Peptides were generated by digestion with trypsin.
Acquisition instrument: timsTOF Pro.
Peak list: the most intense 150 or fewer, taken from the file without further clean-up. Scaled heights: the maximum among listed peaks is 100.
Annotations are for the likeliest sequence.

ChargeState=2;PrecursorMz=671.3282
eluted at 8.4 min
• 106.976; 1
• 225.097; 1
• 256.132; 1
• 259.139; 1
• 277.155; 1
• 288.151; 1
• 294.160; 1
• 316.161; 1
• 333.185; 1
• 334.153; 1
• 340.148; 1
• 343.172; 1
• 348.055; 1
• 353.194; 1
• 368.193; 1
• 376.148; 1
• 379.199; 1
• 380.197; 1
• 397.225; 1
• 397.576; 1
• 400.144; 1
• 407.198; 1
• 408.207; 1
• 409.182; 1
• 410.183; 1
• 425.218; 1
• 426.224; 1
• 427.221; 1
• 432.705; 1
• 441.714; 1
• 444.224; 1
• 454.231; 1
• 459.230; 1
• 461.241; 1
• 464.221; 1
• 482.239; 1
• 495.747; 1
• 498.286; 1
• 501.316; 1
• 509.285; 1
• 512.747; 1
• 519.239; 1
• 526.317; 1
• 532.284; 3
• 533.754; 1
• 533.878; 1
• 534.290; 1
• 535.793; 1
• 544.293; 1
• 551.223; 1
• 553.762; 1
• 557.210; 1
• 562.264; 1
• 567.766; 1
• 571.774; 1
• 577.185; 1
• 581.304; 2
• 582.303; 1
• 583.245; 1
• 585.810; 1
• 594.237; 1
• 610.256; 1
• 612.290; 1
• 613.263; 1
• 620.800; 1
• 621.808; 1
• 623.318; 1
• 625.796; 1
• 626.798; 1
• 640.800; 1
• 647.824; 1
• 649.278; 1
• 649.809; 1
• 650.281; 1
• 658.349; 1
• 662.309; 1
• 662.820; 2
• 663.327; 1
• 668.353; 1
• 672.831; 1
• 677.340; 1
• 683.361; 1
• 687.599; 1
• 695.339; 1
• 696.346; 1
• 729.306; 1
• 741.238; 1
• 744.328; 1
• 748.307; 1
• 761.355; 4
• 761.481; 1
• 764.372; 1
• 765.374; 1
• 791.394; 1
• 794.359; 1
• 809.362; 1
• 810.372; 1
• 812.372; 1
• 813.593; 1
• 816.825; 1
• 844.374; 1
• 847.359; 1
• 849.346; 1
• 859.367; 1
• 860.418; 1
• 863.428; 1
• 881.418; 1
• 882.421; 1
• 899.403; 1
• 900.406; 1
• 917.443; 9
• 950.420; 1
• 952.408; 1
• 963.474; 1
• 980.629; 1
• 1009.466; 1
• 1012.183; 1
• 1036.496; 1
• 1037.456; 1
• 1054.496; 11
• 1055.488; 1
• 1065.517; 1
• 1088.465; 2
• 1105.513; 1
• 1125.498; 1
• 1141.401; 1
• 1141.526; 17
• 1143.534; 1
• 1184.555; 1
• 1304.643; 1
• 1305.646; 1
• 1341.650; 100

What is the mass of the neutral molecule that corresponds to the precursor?
The value is 1340.642 Da, the product of (m/z − 1.00728) and 2.

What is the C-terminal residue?
R = arginine.

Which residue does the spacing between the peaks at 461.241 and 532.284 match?
The observed gap, 71.043, agrees with the residue mass of alanine (A), 71.037.

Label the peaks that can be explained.
y3	333.185
y4	461.241
y5	532.284
y7	761.355
y8	860.418
y9	917.443
y9++	459.230
y10	1054.496
y11	1141.526
y12++	620.800
b3	288.151
b4	425.218
b5	482.239
b6	581.304
b7	695.339
b8	810.372
b9	881.418
b10	1009.466
b11++	533.754
y2-NH3	259.139
y3-NH3	316.161
y4-NH3	444.224
y7-NH3	744.328
y10-H2O	1036.496
y10-NH3++	519.239
y11-H2O++	562.264
y12-NH3++	612.290
b4-H2O	407.198
b5-H2O	464.221
b7-H2O	677.340
parent-NH3++	662.820
parent	1341.650
b4 M+1	426.224
b6 M+1	582.303
parent-NH3++ M+1	663.327
b9 M+1	882.421

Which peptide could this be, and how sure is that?
TVSHGVNDAQGTR 99%

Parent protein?
Cytochrome c peroxidase (SAMN05444388_102589, A0A1M6WM85), residues 92 to 104.

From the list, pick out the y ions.
y3, y4, y5, y7, y8, y9, y10, y11 and y12.